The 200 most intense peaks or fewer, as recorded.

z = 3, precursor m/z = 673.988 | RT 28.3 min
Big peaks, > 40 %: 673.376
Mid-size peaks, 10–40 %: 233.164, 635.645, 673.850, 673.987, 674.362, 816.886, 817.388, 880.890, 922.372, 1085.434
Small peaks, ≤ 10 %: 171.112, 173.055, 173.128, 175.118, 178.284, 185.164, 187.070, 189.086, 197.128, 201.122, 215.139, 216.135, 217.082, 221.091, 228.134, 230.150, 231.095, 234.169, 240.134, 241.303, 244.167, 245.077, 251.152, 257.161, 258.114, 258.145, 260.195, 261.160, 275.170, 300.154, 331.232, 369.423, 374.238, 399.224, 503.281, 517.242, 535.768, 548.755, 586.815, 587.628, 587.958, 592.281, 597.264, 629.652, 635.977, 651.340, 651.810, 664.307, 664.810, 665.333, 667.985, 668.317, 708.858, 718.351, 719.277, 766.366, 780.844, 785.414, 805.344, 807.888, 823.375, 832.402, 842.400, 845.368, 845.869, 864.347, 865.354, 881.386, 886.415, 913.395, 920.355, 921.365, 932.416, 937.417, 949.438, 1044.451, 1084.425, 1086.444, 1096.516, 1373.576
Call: DGSKTDDEAVQREEEAIK
Est. probability: 0.99
Lower-ranked matches: none close
Modifications: none | Elemental formula: C81H134N24O36 | Calculated mass: 2018.9393 Da | Intensity explained: 31% | Bonds covered: 13 of 17 | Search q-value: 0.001 | Observed mass: 2018.942 Da | Residues whose order the peaks leave open: A9-R12
Peak labels: 173.055 b2 | 260.195 y2 | 300.154 internal-EAV | 331.232 y3 | 586.815 y10++ | 587.628 y15+++ | 587.958 y15+++ isotope | 635.645 y17+++ | 635.977 y17+++ isotope | 651.340 y11++ | 651.810 b12++ | 667.985 p-H2O+++ | 668.317 p-H2O+++ isotope | 673.987 p+++ | 708.858 y12++ | 718.351 y6 | 719.277 b7 | 766.366 y13++ | 780.844 b14++ | 807.888 y14-H2O++ | 816.886 y14++ | 817.388 y14++ isotope | 845.368 b15++ | 845.869 b15++ isotope | 880.890 b16++ | 881.386 b16++ isotope | 937.417 b17++

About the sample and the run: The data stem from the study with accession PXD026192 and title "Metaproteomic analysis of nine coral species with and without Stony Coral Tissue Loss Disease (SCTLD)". Recorded for this sample: organism: Meandrina meandrites; material: coral nubbin (tissue with skeleton). The protease here was trypsin. The mass spectrometer was Orbitrap Fusion Lumos.